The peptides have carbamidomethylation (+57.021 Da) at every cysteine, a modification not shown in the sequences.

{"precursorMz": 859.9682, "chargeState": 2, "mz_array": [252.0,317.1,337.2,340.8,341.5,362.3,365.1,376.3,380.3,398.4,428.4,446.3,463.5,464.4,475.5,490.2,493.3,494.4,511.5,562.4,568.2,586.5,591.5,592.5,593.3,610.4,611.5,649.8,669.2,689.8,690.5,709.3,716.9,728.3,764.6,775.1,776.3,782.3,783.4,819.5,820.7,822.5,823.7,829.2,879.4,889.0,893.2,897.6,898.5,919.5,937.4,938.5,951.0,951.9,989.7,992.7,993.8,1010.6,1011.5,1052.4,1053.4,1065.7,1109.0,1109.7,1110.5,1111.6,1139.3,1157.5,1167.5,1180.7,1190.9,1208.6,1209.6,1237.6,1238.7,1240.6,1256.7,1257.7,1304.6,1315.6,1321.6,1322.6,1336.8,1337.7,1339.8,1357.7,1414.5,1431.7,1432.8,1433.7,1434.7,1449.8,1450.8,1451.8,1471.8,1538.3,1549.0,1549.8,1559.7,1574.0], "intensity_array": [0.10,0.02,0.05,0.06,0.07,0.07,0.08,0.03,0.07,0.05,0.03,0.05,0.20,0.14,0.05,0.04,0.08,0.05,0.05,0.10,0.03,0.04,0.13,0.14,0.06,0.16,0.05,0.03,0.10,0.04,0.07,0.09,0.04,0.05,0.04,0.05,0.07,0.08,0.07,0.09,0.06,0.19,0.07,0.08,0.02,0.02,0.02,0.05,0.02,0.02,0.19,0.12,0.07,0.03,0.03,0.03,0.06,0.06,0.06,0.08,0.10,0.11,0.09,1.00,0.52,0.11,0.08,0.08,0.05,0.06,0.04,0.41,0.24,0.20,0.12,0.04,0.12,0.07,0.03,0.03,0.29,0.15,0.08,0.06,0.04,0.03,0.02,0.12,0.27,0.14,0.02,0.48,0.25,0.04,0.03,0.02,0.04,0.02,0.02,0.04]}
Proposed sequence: (+42.01)-KVQLVGDDLFVTNTK (0.90)
Monoisotopic mass: 1717.9251 Da
Precursor error: -1.9 ppm
Intensity explained: 65%
Bonds covered: 12 of 14
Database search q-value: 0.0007
Organism: Bacillus subtilis
Neutral mass: 1717.922 Da
Stretches of unproven order: K1-V2, T14-K15
Marked peaks: 252.0 (b2-H2O) | 362.3 (y3) | 380.3 (b3-H2O) | 398.4 (b3) | 446.3 (y4-NH3) | 463.5 (y4) | 493.3 (b4-H2O) | 562.4 (y5) | 592.5 (b5-H2O) | 610.4 (b5) | 611.5 (b5 isotope) | 709.3 (y6) | 782.3 (b7) | 822.5 (y7) | 823.7 (y7 isotope) | 879.4 (b8-H2O) | 897.6 (b8) | 898.5 (b8 isotope) | 919.5 (y8-H2O) | 937.4 (y8) | 938.5 (y8 isotope) | 1010.6 (b9) | 1052.4 (y9) | 1109.7 (y10) | 1110.5 (y10 isotope) | 1157.5 (b10) | 1208.6 (y11) | 1209.6 (y11 isotope) | 1256.7 (b11) | 1257.7 (b11 isotope) | 1304.6 (y12-NH3) | 1321.6 (y12) | 1322.6 (y12 isotope) | 1339.8 (b12-H2O) | 1357.7 (b12) | 1431.7 (y13-H2O) | 1432.8 (y13-NH3) | 1433.7 (y13-NH3 isotope) | 1449.8 (y13) | 1450.8 (y13 isotope) | 1471.8 (b13)

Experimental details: Sample organism: Bacillus subtilis subsp. subtilis str. 168. Sample details: strain: 168; material: cells; medium: LB; extract: anti-FLAG affinity pull-down, in-gel tryptic digest. enzyme=trypsin. Acquisition instrument: Q Exactive Plus. MS2 resolution: low (0.5 m/z tolerance).